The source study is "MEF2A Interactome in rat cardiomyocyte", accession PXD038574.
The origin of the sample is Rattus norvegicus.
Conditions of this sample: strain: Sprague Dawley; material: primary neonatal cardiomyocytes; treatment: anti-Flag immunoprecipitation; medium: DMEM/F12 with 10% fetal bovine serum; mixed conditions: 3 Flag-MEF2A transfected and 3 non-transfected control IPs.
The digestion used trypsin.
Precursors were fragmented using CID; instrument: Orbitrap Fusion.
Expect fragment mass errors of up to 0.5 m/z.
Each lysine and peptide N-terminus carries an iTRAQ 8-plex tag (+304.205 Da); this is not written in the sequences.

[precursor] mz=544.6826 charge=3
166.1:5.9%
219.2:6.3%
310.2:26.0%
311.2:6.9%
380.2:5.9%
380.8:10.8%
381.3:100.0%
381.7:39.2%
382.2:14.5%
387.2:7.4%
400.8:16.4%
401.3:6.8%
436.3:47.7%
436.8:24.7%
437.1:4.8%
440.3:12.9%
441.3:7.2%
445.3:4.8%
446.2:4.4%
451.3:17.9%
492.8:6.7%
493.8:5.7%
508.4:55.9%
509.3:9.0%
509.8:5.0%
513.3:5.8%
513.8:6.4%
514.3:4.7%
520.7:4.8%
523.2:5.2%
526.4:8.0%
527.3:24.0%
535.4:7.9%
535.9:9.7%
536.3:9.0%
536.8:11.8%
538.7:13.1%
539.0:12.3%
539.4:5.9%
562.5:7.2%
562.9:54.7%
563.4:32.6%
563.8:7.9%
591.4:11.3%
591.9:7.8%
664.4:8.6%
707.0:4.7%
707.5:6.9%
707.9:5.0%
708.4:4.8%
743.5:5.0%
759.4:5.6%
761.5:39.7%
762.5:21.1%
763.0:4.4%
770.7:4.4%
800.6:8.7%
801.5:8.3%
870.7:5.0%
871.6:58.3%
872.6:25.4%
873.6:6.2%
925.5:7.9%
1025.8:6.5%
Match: VLLLGAPGVGK - near certain
Mass error: -20.5 ppm; Matched intensity: 54%; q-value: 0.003; Protein match: GTP-binding protein (Rrad, A6JXU5); Protein's organism: Rattus norvegicus; Measured neutral mass: 1631.026 Da; Order not shown by the fragments: V1-L4
Peak labels: y5(2+) 381.3; b5(2+) 400.8; b6(2+) 436.3; y7(2+) 445.3; y1 451.3; y2 508.4; y2 iso1 509.3; parent-H2O(3+) 538.7; b9(2+) 562.9; b10(2+) 591.4; y4 664.4; b4 743.5; y5 761.5; y5 iso1 762.5; b5 800.6; b6 871.6; b6 iso1 872.6; b8 1025.8